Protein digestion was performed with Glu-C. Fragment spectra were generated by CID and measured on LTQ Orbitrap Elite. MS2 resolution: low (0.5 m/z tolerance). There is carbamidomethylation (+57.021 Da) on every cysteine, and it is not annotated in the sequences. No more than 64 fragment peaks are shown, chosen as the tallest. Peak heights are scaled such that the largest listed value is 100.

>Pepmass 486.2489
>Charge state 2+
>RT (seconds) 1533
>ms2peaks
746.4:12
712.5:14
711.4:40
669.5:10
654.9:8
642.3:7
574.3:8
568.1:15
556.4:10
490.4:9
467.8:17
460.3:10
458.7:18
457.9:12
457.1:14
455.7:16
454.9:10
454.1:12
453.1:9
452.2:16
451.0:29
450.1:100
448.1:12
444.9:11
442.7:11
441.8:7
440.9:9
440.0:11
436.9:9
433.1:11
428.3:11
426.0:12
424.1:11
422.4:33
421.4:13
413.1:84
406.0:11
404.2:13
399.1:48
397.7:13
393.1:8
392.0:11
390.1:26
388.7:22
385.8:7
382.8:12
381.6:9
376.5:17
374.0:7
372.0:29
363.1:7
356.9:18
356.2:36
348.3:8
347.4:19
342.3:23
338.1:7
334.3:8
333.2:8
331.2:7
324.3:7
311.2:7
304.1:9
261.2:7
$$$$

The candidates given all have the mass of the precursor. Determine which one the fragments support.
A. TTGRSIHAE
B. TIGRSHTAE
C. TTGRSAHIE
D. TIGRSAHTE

(C)

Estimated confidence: 98%
Assigned peaks: 261.2 = y2 | 574.3 = b6 | 711.4 = b7 | 356.2 = b7++ | 413.1 = b8++ | 556.4 = y5 or b6-H2O